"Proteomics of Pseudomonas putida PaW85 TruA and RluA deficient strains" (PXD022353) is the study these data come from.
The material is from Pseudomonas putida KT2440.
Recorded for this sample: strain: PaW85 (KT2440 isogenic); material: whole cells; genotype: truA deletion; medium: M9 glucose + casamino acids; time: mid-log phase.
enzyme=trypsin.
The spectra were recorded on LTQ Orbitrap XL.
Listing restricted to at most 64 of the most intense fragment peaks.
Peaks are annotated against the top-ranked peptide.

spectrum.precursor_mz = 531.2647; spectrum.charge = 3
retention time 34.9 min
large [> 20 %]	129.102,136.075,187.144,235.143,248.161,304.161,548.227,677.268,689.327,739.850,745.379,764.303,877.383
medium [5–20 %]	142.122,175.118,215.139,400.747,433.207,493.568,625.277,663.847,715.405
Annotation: 175.12 (y1 +R); 304.16 (y2 +E); 433.21 (y3 +E); 548.23 (y4 +D); 677.27 (y5 +E); 764.30 (y6 +S); 877.38 (y7 +I); 625.28 (y10^2+ +DKE); 689.33 (y11^2+ +K); 739.85 (y12^2+ +T); 493.57 (y12^3+); 215.14 (b2 +LT); 715.41 (b6); 187.14 (a2)
Suggested sequence: LTKDKEISEDEER
How sure: 99%
PTMs: none
Molecular formula: C65H110N18O28
Calculated monoisotopic mass: 1590.7737 Da
Precursor mass error: -0.9 ppm
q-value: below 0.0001
Protein: Ribosome-recycling factor (frr, Q88MH7)
Residues: 142-154
Taxon: Pseudomonas putida
Precursor neutral mass: 1590.772 Da
Stretches of unproven order: D4-E6